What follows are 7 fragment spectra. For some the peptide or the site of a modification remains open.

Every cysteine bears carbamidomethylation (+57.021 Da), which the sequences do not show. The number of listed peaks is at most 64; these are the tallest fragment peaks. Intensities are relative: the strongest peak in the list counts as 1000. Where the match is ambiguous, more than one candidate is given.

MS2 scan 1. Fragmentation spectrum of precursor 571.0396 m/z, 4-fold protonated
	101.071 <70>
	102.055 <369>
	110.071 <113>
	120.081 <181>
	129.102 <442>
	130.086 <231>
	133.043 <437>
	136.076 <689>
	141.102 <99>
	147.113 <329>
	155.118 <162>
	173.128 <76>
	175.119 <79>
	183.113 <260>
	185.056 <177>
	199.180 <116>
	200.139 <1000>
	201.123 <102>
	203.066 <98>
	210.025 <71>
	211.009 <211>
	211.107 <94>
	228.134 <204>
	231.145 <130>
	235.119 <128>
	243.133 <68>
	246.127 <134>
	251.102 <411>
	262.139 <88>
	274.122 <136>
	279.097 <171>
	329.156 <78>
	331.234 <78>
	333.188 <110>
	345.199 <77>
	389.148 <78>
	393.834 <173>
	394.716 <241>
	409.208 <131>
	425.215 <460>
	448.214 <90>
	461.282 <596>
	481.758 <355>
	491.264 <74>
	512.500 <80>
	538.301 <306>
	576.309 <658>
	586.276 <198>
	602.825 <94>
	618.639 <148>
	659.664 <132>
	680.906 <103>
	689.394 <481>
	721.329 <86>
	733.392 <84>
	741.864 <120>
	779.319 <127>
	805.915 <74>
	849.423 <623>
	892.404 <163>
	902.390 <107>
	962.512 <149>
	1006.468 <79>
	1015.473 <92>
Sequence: AKNLN[+0.9840]EKDYELLCLDGTRK
Est. probability: 0.50
Competing matches: AKN[+0.9840]LNEKDYELLCLDGTRK (0.35)
Assignments, assuming the first:
102.055,immonium E
129.102,y1-H2O
130.086,y1-NH3
133.043,immonium C(cam)
136.076,immonium Y
147.113,y1
183.113,b2-NH3
200.139,b2
228.134,internal-NL
231.145,y4^2
243.133,internal-EL
246.127,internal-LC-CO
251.102,internal-DY-CO
274.122,internal-LC
279.097,internal-DY
345.199,y6^2
389.148,internal-CLD
425.215,y7^2
461.282,y4
481.758,y8^2
538.301,y9^2
576.309,y5
602.825,y10^2
689.394,y6
741.864,y12^2
805.915,y13^2
849.423,y7
962.512,y8

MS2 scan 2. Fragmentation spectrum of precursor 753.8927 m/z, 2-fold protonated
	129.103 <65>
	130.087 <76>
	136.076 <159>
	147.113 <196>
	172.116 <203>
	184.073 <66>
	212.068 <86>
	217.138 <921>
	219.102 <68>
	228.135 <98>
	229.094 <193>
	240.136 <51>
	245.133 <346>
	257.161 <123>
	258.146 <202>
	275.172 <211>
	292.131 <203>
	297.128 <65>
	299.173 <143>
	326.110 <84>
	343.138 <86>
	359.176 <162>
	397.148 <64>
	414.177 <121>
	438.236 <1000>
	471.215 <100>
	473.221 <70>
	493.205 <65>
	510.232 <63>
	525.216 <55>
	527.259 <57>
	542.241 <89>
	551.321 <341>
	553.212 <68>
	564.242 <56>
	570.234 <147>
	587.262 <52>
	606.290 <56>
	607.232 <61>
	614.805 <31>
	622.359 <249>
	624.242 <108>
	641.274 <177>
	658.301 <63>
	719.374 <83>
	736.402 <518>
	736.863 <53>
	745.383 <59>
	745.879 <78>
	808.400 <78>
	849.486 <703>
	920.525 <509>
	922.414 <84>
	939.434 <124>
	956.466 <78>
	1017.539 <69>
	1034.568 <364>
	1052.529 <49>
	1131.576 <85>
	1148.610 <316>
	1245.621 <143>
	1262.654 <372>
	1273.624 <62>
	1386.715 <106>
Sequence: MLNNNALNAIYQK
Est. probability: 0.99
Competing matches: none found
Molecular formula: C65H107N19O20S
Monoisotopic mass: 1505.7660 Da
Error: +3.2 ppm
Intensity explained: 83%
Bonds covered: 11 of 12
Assignments:
129.103,y1-H2O
130.087,y1-NH3
136.076,immonium Y
147.113,y1
217.138,a2
228.135,internal-LN
229.094,internal-NN
245.133,b2
257.161,y2-H2O
258.146,y2-NH3
275.172,y2
292.131,internal-YQ
299.173,internal-NAL
343.138,internal-NNN
359.176,b3
414.177,internal-NNNA
438.236,y3
473.221,b4
551.321,y4
570.234,b5-NH3
587.262,b5
622.359,y5
641.274,b6-NH3
658.301,b6
719.374,y6-NH3
736.402,y6
745.383,p-NH3^2
745.879,p-NH3^2 13C
849.486,y7
920.525,y8
939.434,b9-NH3
956.466,b9
1017.539,y9-NH3
1034.568,y9
1052.529,b10-NH3
1131.576,y10-NH3
1148.610,y10
1245.621,y11-NH3
1262.654,y11

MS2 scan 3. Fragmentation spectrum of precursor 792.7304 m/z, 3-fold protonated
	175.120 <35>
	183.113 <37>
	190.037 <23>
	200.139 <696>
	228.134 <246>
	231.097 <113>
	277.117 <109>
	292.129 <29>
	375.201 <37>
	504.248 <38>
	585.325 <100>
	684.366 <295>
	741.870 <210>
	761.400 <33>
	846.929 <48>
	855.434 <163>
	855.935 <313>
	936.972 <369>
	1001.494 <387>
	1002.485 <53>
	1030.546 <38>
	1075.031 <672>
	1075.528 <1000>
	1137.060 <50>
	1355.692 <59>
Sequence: NIFEYQVDAQPLRPCELQR
Est. probability: 0.90
Competing matches: none found
Molecular formula: C104H162N30O32S
Monoisotopic mass: 2375.1692 Da
Error: +0.1 ppm
Intensity explained: 90%
Bonds covered: 7 of 18
Assignments:
175.120,y1
200.139,a2
228.134,b2
277.117,internal-FE
292.129,internal-YQ
375.201,b3
504.248,b4
684.366,y11^2
741.870,y12^2
846.929,y14-NH3^2
855.434,y14^2
855.935,y14^2 13C
936.972,y15^2
1001.494,y16^2
1075.031,y17^2
1075.528,y17^2 13C

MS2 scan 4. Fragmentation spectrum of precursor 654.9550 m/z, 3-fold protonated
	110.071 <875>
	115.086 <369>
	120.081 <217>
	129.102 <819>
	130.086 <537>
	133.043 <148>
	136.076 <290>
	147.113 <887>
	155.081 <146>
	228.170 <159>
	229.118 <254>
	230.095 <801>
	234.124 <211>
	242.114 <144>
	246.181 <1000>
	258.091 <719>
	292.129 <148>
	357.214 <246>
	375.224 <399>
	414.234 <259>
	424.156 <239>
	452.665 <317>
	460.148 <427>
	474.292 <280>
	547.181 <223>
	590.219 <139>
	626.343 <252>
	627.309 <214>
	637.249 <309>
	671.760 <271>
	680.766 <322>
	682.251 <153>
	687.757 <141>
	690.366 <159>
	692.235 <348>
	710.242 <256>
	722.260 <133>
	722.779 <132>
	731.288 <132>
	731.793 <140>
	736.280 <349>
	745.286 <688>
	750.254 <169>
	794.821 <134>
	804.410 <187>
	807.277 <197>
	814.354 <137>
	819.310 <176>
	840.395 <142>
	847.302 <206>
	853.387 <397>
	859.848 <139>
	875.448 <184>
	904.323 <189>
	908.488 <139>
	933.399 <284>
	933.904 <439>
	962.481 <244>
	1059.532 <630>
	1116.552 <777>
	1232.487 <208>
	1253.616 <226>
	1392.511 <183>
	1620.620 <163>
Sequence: PCSDSYHGPSANSEVEVK
Est. probability: 0.99
Competing matches: none found
Molecular formula: C81H123N23O32S
Monoisotopic mass: 1961.8425 Da
Error: +0.3 ppm
Intensity explained: 81%
Bonds covered: 16 of 17
Assignments:
110.071,immonium H
129.102,y1-H2O
130.086,y1-NH3
133.043,immonium C(cam)
136.076,immonium Y
147.113,y1
155.081,internal-GP
228.170,y2-H2O
229.118,internal-EV
230.095,a2
242.114,internal-GPS
246.181,y2
258.091,b2
357.214,y3-H2O
375.224,y3
424.156,b7^2
452.665,b8^2
460.148,b4
474.292,y4
547.181,b5
627.309,y12^2
637.249,b12^2
671.760,b13-H2O^2
680.766,b13^2
682.251,a6
690.366,y6
692.235,b6-H2O
710.242,b6
736.280,b14-H2O^2
745.286,b14^2
794.821,b15^2
804.410,y7
819.310,a7
847.302,b7
853.387,y16^2
875.448,y8
904.323,b8
933.399,y17^2
933.904,y17^2 13C
962.481,y9
1059.532,y10
1116.552,y11
1253.616,y12

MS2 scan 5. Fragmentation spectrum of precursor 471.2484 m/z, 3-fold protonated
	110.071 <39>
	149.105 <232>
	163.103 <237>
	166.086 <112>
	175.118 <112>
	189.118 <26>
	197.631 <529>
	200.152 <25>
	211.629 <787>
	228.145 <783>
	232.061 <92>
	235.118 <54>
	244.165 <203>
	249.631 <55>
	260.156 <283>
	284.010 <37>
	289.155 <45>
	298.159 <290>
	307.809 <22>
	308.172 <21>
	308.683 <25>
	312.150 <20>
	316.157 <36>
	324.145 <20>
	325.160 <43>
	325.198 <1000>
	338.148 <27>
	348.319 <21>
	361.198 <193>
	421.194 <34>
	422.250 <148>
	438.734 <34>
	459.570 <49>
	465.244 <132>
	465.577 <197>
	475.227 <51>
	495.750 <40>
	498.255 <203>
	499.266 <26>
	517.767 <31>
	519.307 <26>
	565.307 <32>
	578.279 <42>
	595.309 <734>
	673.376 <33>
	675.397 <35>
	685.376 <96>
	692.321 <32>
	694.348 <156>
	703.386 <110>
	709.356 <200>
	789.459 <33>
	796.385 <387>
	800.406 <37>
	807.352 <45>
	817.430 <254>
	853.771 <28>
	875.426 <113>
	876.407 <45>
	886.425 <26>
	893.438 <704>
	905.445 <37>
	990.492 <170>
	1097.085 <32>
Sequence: RAPPPPSNPHWR
Est. probability: 0.99
Competing matches: none found
Molecular formula: C64H94N22O15
Monoisotopic mass: 1410.7269 Da
Error: -2.5 ppm
Intensity explained: 79%
Bonds covered: 10 of 11
Assignments:
110.071,immonium H
163.103,b3^2
175.118,y1
200.152,a2
211.629,b4^2
228.145,b2
235.118,internal-PH
249.631,y3^2
260.156,b5^2
298.159,y4^2
308.172,b3-NH3
308.683,b6^2
324.145,internal-HW
325.198,b3
361.198,y2
422.250,b4
465.244,p-H2O^3
465.577,p-NH3^3
495.750,y8^2
498.255,y3
517.767,b10-NH3^2
519.307,b5
578.279,y4-NH3
595.309,y4
675.397,a7
685.376,b7-H2O
692.321,y5-NH3
703.386,b7
709.356,y5
796.385,y6
800.406,b8-NH3
817.430,b8
875.426,y7-H2O
876.407,y7-NH3
893.438,y7
990.492,y8

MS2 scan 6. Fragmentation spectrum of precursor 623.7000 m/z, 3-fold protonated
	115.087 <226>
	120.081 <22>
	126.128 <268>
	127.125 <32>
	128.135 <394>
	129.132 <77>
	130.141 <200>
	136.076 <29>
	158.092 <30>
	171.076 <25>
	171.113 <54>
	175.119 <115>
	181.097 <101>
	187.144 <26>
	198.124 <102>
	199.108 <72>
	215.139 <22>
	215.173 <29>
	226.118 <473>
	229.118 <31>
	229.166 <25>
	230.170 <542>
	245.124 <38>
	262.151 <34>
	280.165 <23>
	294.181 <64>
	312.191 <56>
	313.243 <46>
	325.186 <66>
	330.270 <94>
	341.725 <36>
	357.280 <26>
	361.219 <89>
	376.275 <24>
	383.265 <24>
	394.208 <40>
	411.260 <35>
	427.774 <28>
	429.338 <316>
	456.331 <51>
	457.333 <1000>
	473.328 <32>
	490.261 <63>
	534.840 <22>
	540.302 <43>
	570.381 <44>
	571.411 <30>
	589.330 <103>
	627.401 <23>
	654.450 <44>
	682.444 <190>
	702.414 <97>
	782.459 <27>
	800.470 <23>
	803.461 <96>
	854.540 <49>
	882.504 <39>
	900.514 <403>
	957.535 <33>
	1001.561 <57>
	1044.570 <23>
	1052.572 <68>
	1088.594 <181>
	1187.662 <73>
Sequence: TKKVPQVSTPTLVEVSR
Est. probability: 0.99
Competing matches: none found
Molecular formula: C82H145N23O26
Monoisotopic mass: 1868.0731 Da
Error: +2.7 ppm
Intensity explained: 26%
Bonds covered: 11 of 16
Assignments:
158.092,y1-NH3
171.113,b3-NH3^2
175.119,y1
245.124,y2-NH3
262.151,y2
294.181,internal-PTL-H2O
312.191,internal-PTL
325.186,internal-VPQ
361.219,y3
411.260,internal-PTLV
490.261,y4
540.302,internal-PTLVE
589.330,y5
702.414,y6
803.461,y7
882.504,y8-H2O
900.514,y8
1001.561,y9
1088.594,y10
1187.662,y11

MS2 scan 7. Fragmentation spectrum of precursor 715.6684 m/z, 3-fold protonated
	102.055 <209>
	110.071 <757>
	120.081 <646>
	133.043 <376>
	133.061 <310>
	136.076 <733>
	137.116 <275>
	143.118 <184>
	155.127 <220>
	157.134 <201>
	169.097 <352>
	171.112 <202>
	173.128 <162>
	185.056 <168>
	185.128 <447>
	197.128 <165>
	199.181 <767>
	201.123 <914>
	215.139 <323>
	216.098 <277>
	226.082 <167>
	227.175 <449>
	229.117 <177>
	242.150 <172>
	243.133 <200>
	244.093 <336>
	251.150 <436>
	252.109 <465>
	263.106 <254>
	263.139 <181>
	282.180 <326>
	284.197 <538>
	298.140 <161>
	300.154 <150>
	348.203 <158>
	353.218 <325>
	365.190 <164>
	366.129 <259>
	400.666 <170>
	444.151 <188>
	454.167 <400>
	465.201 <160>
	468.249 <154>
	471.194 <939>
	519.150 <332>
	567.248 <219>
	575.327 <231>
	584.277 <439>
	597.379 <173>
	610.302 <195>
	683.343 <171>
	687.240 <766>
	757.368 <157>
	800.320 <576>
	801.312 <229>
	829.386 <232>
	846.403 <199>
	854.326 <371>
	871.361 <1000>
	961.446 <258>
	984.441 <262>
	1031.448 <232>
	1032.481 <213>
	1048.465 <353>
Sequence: NECDPALALLSDYVLHNSN
Est. probability: 0.99
Competing matches: none found
Molecular formula: C91H141N25O33S
Monoisotopic mass: 2143.9844 Da
Error: -0.5 ppm
Intensity explained: 74%
Bonds covered: 13 of 18
Assignments:
102.055,immonium E
110.071,immonium H
133.043,immonium C(cam)
133.061,y1
136.076,immonium Y
157.134,internal-AL-CO
169.097,internal-PA
173.128,internal-LS-CO
185.128,internal-AL
199.181,internal-LL-CO
201.123,internal-LS
216.098,a2
226.082,b2-H2O
227.175,internal-LL
244.093,b2
251.150,internal-LH
252.109,internal-HN
263.139,internal-YV
282.180,internal-PAL
353.218,internal-PALA
365.190,internal-LHN
366.129,internal-SDY
444.151,internal-CDPA
454.167,y4-NH3
465.201,internal-SDYV
471.194,y4
519.150,b4
567.248,y5-NH3
584.277,y5
683.343,y6
687.240,b6
800.320,b7
829.386,y7-NH3
846.403,y7
854.326,b8-NH3
871.361,b8
961.446,y8
984.441,b9
1031.448,y9-NH3
1048.465,y9

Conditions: The sample material stems from Homo sapiens. Precursor fragmentation: HCD.